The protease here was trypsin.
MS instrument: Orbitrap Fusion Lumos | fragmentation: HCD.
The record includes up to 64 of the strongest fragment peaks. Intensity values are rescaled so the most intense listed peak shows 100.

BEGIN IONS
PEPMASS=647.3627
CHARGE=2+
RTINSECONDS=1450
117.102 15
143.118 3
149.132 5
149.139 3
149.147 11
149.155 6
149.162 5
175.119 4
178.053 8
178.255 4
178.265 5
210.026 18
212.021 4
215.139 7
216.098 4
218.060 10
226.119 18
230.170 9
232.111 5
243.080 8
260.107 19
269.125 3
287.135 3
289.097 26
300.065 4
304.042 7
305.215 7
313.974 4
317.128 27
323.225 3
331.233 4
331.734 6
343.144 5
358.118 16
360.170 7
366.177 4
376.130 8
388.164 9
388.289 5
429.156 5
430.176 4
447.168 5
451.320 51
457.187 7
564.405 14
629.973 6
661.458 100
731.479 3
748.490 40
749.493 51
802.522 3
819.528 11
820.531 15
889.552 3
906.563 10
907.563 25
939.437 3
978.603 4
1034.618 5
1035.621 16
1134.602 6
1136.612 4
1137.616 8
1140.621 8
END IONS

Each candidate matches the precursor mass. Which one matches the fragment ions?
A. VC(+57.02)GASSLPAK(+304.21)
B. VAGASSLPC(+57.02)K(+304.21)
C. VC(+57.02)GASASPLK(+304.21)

Final answer: C, VC(+57.02)GASASPLK(+304.21).

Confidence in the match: 99%
Peak labels: [(661.458, "y3"), (451.320, "y1"), (748.490, "y4"), (317.128, "b3"), (289.097, "internal-C(+57.02)GA"), (260.107, "b2"), (564.405, "y2"), (819.528, "y5"), (906.563, "y6"), (218.060, "internal-C(+57.02)G"), (388.164, "b4"), (376.130, "internal-C(+57.02)GAS"), (360.170, "a4"), (457.187, "b5-18"), (305.215, "cleaved tag"), (232.111, "a2"), (1034.618, "y8"), (216.098, "internal-GAS"), (287.135, "internal-GASA")]